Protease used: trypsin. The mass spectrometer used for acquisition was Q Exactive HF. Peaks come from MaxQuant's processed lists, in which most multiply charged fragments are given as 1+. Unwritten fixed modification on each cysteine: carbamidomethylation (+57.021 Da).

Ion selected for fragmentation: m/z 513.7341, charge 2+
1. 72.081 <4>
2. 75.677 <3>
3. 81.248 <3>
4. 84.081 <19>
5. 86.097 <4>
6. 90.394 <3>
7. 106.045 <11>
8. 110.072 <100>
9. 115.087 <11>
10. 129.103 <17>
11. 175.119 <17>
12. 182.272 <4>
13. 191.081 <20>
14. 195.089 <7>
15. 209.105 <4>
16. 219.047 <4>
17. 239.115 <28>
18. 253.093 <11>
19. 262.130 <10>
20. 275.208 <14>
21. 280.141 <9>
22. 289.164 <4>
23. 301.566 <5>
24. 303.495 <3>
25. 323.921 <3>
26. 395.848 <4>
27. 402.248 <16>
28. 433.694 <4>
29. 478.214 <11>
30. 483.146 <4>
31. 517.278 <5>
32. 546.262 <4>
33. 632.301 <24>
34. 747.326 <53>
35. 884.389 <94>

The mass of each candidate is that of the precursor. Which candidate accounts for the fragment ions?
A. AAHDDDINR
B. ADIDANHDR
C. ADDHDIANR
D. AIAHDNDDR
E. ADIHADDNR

The answer is A. The counts of b and y ions that match are 9 for A, 2 for B, 3 for C, 2 for D and 3 for E.

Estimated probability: 99%
Explained peaks: {"86.097": "L/I immonium", "110.072": "H immonium", "115.087": "a2", "175.119": "y1", "209.105": "AH internal", "253.093": "HD internal", "262.130": "b3-H2O", "280.141": "b3", "289.164": "y2", "402.248": "y3", "433.694": "y7-H2O++", "478.214": "y8++", "483.146": "HDDD internal", "517.278": "y4", "632.301": "y5", "747.326": "y6", "884.389": "y7"}